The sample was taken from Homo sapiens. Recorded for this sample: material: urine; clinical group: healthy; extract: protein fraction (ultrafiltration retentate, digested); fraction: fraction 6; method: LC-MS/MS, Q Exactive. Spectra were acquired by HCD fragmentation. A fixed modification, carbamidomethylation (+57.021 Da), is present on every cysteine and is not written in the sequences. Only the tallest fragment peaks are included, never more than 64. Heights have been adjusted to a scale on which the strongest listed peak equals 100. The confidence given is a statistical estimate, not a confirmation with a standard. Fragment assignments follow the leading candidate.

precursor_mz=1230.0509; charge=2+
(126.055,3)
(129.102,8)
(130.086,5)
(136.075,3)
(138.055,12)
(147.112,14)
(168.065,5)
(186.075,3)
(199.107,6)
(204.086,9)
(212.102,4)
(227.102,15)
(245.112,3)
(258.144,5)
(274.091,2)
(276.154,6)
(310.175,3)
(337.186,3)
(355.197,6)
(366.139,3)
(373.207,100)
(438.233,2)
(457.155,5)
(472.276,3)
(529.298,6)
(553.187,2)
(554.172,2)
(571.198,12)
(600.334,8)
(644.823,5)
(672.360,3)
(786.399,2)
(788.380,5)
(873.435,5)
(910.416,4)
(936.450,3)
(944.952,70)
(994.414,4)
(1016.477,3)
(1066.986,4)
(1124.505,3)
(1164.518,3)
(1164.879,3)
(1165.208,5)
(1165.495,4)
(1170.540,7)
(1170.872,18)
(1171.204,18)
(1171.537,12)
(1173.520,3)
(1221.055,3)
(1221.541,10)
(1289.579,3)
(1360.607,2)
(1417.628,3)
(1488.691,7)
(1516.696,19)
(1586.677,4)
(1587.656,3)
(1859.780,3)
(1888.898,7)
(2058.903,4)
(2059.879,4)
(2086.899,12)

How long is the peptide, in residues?
Residues: 22.

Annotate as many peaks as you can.
y1 (147.112) | y2 (276.154) | y3 (373.207) | y4 (472.276) | y5 (529.298) | y6 (600.334) | y8 (786.399) | y9 (873.435) | y17 (1888.898) | y17^2 (944.952) | y19^2 (1066.986) | y20^2 (1124.505) | b2 (212.102) | b5 (571.198) | b13 (1586.677) | b18^2 (994.414) | b19 (2086.899) | y1-H2O (129.102) | y1-NH3 (130.086) | y2-H2O (258.144) | y3-H2O (355.197) | b5-H2O (553.187) | b5-NH3 (554.172) | a19 (2058.903) | p-NH3^2 (1221.541) | int PE-CO (199.107) | int PE (227.102) | int PDED (457.155) | imm Y (136.075)

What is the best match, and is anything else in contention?
NPDEDPRGPWCYVSGEAGVPEK
Probability correct: 99%